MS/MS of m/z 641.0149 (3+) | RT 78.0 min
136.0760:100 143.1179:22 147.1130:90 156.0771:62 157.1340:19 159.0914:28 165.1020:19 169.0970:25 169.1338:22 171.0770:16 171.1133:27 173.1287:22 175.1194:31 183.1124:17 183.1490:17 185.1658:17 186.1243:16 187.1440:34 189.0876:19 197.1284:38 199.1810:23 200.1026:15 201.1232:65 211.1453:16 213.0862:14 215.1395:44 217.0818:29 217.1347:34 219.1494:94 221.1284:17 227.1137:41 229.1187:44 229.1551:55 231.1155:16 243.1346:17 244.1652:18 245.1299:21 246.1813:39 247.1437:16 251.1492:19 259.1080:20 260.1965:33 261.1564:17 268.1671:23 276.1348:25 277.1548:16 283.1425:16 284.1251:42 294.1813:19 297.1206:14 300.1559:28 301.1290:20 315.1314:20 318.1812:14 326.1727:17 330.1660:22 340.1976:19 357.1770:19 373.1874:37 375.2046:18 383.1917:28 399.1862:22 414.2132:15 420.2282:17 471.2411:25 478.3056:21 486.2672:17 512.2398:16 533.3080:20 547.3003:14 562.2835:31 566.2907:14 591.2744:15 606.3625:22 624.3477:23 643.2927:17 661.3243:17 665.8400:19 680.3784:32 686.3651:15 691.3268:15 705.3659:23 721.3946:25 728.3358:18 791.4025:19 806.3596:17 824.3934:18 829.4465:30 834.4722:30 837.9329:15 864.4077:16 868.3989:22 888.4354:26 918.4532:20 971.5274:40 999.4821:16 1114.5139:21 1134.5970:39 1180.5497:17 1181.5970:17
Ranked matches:
#1 VFQADIIYHLQDAFLK	99%
Mass error: +4.3 ppm
Explained peaks:
mz,ion
136.08,imm Y
147.11,y(1)
219.15,a(2)
247.14,b(2)
260.20,y(2)
300.16,ADI internal
315.13,QAD internal
357.18,LQD internal
375.20,b(3)
414.21,IYH internal
478.31,y(4)
486.27,y(8)^2
624.35,y(10)^2
721.39,y(6)
829.45,y(14)-NH3^2
834.47,y(7)
837.93,y(14)^2
971.53,y(8)
1134.60,y(9)

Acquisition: Proteins were cut into peptides with trypsin. Frag. method: HCD.